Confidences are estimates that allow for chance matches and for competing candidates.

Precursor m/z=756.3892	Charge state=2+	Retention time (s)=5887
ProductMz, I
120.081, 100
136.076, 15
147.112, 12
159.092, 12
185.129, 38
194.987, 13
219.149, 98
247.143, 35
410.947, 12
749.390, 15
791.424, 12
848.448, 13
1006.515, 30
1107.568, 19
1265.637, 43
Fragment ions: 147.112 y1 | 791.424 y7 | 848.448 y8 | 1006.515 y10 | 1107.568 y11 | 1265.637 y13 | 247.143 b2 | 219.149 a2 | 120.081 imm(F) | 136.076 imm(Y)
First choice: FVSATGTGPVDAVYK - 90%
Calculated monoisotopic mass: 1510.7668 Da; Precursor mass error: -1.9 ppm; Intensity explained: 81%; Cleavages seen: 6 of 14; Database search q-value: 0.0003; Protein: 2-isopropylmalate synthase (THAPSDRAFT_20928, B8BRI7); Location: 525-539; Measured neutral mass: 1510.764 Da

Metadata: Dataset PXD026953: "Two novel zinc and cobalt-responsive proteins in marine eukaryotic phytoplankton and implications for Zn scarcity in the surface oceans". Log-phase biomass pooled from duplicate cultures; SDS/HEPES lysis, DTT/iodoacetamide, magnetic bead (SP3-like) cleanup, overnight trypsin digestion; reverse-phase LC-MS/MS on a Q Exactive, technical triplicate injections, spectral counting. Recorded for this sample: organism: Thalassiosira pseudonana; strain: CCMP1335; material: whole cells; treatment: zinc added (no cobalt); time: log phase; medium: EDTA-buffered trace metal seawater medium. The enzyme used for digestion was trypsin. Measured on Q Exactive.